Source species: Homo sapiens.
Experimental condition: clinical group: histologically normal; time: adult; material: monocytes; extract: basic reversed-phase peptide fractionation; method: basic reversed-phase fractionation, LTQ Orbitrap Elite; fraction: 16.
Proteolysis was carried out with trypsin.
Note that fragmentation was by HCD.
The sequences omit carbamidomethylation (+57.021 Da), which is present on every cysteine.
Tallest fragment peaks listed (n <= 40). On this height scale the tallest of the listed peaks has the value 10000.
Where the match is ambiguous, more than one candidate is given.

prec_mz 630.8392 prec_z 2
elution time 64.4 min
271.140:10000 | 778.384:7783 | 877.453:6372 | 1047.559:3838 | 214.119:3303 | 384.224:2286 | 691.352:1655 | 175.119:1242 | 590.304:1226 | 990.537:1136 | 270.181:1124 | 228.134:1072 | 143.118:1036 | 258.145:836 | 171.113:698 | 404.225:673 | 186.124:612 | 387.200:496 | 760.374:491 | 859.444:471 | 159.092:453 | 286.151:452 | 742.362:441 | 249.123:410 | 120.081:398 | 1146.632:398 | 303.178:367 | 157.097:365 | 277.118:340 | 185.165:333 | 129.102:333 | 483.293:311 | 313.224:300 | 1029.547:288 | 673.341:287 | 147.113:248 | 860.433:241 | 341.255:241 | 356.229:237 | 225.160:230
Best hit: (carb)-AVGLVSTWTQR
Estimated probability: 0.99
Elemental formula: C55H89N17O17; Calculated monoisotopic mass: 1259.6622 Da; Precursor error: +1.3 ppm; Bonds covered: 10 of 10; Protein: FYVE, RhoGEF and PH domain-containing protein 3 (FGD3, Q5JSP0); Protein positions: 257-267; Organism: Homo sapiens
Ions assigned:
- internal VG-CO, 129.10
- internal GL-CO, 143.12
- internal VG, 157.10
- Imm-W, 159.09
- internal GL, 171.11
- y1, 175.12
- a2, 186.12
- b2, 214.12
- internal VGL, 270.18
- b3, 271.14
- y2-NH3, 286.15
- y2, 303.18
- a4, 356.23
- b4, 384.22
- y3-NH3, 387.20
- y3, 404.23
- b5, 483.29
- y4, 590.30
- y5-H2O, 673.34
- y5, 691.35
- y6-H2O, 760.37
- y6, 778.38
- y7-H2O, 859.44
- y7-NH3, 860.43
- y7, 877.45
- y8, 990.54
- y9-H2O, 1029.55
- y9, 1047.56
- y10, 1146.63